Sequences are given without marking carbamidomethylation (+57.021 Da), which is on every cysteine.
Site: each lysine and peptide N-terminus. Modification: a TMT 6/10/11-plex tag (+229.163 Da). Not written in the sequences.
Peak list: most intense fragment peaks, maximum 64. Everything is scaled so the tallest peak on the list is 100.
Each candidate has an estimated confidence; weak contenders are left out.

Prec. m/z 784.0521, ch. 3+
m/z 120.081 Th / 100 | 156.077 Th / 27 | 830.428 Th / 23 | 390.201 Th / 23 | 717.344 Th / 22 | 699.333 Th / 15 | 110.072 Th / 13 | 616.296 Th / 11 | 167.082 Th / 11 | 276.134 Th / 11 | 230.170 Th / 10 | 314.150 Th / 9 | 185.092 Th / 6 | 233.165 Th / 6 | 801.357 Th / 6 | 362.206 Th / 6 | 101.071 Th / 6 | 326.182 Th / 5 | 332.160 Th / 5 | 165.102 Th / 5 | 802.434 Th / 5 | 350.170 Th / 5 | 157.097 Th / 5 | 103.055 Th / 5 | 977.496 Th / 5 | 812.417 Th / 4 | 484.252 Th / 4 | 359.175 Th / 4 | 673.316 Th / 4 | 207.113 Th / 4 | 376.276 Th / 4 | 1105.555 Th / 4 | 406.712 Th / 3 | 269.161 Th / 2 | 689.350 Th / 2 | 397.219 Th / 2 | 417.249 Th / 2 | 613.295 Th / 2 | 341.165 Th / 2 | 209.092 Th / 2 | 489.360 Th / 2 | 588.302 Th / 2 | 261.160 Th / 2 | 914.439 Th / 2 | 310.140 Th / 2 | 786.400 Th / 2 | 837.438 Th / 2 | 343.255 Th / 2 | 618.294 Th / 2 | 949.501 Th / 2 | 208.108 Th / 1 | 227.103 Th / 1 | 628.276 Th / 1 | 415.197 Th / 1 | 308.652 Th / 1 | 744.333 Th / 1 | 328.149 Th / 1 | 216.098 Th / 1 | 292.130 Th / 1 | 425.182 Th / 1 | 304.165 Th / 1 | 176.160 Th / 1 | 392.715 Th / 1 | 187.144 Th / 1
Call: CPETLFQPSFIGMESAGIH - 0.99
Modified residues: only the fixed ones
Elemental formula: C102[13C]4H161N24[15N]O31S2
Theoretical neutral mass: 2349.1336 Da
Mass error: +0.4 ppm
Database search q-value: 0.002
Residues the ladder does not order: P2-E3, P8-F10
Assignments:
immonium Q 101.071
immonium H 110.072
immonium F 120.081
y1 156.077
int(PS-CO) 157.097
int(PS-H2O) 167.082
int(PS) 185.092
int(PE-H2O) 209.092
int(SAG) 216.098
int(PE) 227.103
tag ion 230.170
int(LF-CO) 233.165
int(LF) 261.160
y2 269.161
int(FQ) 276.134
int(PET-H2O) 310.140
int(PSF-H2O) 314.150
y3 326.182
int(PET) 328.149
int(PSF) 332.160
a1 362.206
b1 390.201
y4 397.219
y5 484.252
a3 588.302
y6 613.295
b3 616.296
a4 689.350
b4-H2O 699.333
b4 717.344
y7 744.333
y8 801.357
a5 802.434
b5-H2O 812.417
b5 830.428
y9 914.439
a6 949.501
b6 977.496
b7 1105.555

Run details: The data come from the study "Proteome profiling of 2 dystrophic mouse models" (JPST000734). Material from Mus musculus was analysed. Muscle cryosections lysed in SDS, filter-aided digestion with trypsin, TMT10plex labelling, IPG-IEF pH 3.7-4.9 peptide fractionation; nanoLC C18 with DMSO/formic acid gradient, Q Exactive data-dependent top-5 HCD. Sample details: strain: C57BL/6 background; material: tibialis anterior muscle; health: mixed: healthy and Duchenne muscular dystrophy models; multiplexed genotypes: wild type, mdx, mdx52 (3 mice each); fraction: IEF fraction 45. The peptides come from proteins digested with trypsin. Instrument = Q Exactive; fragmentation = HCD.